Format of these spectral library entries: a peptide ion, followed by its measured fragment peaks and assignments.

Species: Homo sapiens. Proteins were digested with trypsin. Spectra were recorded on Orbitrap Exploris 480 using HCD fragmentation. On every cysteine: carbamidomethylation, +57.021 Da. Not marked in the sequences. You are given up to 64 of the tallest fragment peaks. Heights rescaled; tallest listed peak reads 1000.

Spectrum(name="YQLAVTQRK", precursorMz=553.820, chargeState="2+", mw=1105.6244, peaks=[
    (123.805, 30),
    (130.239, 28),
    (130.952, 32),
    (136.076, 145, "Y immonium"),
    (151.773, 28),
    (181.097, 103),
    (215.858, 27),
    (227.294, 1000),
    (227.302, 161),
    (243.027, 32),
    (244.486, 31),
    (251.871, 24),
    (261.233, 34),
    (264.455, 27),
    (265.731, 27),
    (275.103, 35, "b2-NH3+"),
    (278.678, 38),
    (284.255, 26),
    (292.129, 202, "b2+"),
    (322.214, 26),
    (325.770, 26),
    (332.238, 26),
    (373.626, 28),
    (405.212, 29, "b3+"),
    (463.777, 37, "y8-NH3++"),
    (532.319, 46, "y4+"),
    (541.794, 36),
    (549.383, 28),
    (605.333, 27),
    (631.390, 57, "y5+"),
    (702.425, 127, "y6+"),
    (815.510, 176, "y7+"),
    (943.570, 33, "y8+")
])
P(correct): 99%